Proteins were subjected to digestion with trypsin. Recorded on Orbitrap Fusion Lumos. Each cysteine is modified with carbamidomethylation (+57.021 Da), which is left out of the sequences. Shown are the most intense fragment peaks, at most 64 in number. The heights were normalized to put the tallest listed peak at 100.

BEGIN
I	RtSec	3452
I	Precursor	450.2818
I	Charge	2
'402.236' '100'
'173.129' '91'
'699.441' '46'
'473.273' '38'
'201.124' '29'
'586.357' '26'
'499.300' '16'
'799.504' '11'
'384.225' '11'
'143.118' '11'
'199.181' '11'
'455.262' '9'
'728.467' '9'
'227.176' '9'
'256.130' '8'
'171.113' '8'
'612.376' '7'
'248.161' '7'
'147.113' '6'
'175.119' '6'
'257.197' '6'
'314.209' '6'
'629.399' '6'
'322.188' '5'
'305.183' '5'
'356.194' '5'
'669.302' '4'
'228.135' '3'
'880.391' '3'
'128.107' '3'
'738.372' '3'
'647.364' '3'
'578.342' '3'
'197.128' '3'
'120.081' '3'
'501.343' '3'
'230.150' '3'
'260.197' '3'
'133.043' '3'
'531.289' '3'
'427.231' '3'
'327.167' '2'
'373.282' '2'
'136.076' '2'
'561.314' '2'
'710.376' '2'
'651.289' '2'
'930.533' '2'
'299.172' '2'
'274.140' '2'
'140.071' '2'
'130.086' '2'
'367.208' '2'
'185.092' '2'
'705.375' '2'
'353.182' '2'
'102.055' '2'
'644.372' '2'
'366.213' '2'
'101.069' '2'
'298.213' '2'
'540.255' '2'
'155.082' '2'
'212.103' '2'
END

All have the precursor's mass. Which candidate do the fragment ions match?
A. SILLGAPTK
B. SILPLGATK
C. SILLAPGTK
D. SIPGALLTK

Best fit: C
The matched b and y ions number 7 for A, 6 for B, 9 for C and 4 for D.

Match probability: 99%
Peak labels: 130.09 -> y1-NH3, 147.11 -> y1, 155.08 -> PG internal, 173.13 -> a2, 199.18 -> IL-CO internal, 201.12 -> b2, 227.18 -> IL internal, 228.14 -> y5-H2O²⁺, 230.15 -> y2-H2O, 248.16 -> y2, 256.13 -> PGT internal, 298.21 -> LLA internal, 305.18 -> y3, 314.21 -> b3, 327.17 -> APGT internal, 384.23 -> y4-H2O, 402.24 -> y4, 455.26 -> y5-H2O, 473.27 -> y5, 586.36 -> y6, 699.44 -> y7